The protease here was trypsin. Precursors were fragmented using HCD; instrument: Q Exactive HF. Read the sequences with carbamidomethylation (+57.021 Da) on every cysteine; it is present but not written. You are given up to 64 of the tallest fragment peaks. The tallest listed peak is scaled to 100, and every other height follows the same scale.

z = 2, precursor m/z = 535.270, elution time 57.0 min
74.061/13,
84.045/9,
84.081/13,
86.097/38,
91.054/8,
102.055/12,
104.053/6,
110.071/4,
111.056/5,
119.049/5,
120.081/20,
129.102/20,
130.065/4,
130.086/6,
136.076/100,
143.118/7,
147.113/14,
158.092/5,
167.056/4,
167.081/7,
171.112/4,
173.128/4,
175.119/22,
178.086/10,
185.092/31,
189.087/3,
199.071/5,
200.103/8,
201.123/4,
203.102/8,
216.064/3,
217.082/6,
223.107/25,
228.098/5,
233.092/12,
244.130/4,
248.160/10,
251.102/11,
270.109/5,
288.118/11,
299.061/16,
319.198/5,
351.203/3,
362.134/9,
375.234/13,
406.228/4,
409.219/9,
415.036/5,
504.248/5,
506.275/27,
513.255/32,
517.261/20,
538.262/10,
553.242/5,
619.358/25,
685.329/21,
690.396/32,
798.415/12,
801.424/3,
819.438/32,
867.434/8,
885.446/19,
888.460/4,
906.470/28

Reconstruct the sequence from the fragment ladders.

At charge 2+, a precursor m/z of 535.270 gives a neutral mass of 1068.525 Da.

The y ladder begins at 19.018 (water plus a proton) and is read from the C-terminus:
y1 175.119: +156.101 = R
y3 375.234: +200.115 = a gap that could be L/I + S, or T + V
y4 506.275: +131.041 = M
y5 619.358: +113.083 = L/I
y6 690.396: +71.038 = A
y7 819.438: +129.042 = E
y8 906.470: +87.032 = S
The gap from the last y ion to the whole peptide (MH+) is 163.06, which corresponds to Y

These steps get as far as YSEALM[200.115]R, leaving the gaps open. Leu and Ile weigh the same, so both are written L.

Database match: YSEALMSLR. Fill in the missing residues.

Gap 200.115 -> SL (200.116)
The whole peptide comes to 1068.527 Da, against 1068.525 measured.

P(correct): 99%
Peak identities: 136.076 imm Y; 86.097 imm L/I; 690.396 y6; 819.438 y7; 906.470 y8; 506.275 y4; 619.358 y5; 223.107 a2; 175.119 y1; 375.234 y3; 233.092 b2-18; 102.055 imm E; 251.102 b2; 288.118 int(SEA); 84.045 imm E-18; 362.134 b3-18; 104.053 imm M; 217.082 int(SE); 270.109 int(SEA-18); 158.092 y1-17; 199.071 int(SE-18); 201.123 int(SL); 173.128 int(SL-28); 888.460 y8-18; 801.424 y7-18; 189.087 int(SE-28)